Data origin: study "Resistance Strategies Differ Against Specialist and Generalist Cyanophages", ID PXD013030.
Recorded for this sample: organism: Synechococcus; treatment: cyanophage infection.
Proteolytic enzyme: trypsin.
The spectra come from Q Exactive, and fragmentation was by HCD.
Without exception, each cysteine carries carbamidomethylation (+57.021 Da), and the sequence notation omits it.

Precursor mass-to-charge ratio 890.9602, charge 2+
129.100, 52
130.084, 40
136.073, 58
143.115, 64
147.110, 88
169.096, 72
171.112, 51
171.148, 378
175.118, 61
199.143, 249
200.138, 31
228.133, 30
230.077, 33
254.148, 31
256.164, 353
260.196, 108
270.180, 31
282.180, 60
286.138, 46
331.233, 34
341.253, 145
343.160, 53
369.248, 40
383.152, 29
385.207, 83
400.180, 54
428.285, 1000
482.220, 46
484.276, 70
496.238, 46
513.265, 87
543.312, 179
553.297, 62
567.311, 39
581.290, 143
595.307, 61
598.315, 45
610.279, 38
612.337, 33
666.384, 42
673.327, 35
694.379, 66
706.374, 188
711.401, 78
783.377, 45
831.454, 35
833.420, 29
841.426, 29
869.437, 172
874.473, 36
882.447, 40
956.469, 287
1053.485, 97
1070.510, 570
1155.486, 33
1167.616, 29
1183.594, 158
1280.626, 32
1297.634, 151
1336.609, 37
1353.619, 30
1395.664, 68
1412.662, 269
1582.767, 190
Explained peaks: 147.110: y1, 260.196: y2, 331.233: y3, 428.285: y4, 543.312: y5, 706.374: y6, 869.437: y7, 956.469: y8, 1070.510: y9, 1183.594: y10, 1297.634: y11, 1412.662: y12, 1582.767: y14, 841.426: y15(2+), 199.143: b2, 256.164: b3, 369.248: b4, 484.276: b5, 598.315: b6, 711.401: b7, 1353.619: b12, 130.084: y1-NH3, 1053.485: y9-NH3, 783.377: y14-NH3(2+), 581.290: b6-NH3, 694.379: b7-NH3, 1336.609: b12-NH3, 171.148: a2, 341.253: a4, 882.447: p-NH3(2+), 169.096: PA internal, 171.112: GL internal, 200.138: NL-CO internal, 228.133: NL internal, 230.077: DN internal, 270.180: VGL internal, 282.180: PAL internal, 286.138: GLD internal, 343.160: LDN internal, 385.207: VGLD internal, 400.180: GLDN internal, 136.073: imm. Y
Ranked matches:
1) VVGLDNLNSYYDPALK [99%]
PTMs: none | Molecular formula: C81H125N19O26 | Calculated mass: 1779.9043 Da | Error: +0.9 ppm | Matched intensity: 86% | Bonds covered: 15 of 15 | Measured neutral mass: 1779.906 Da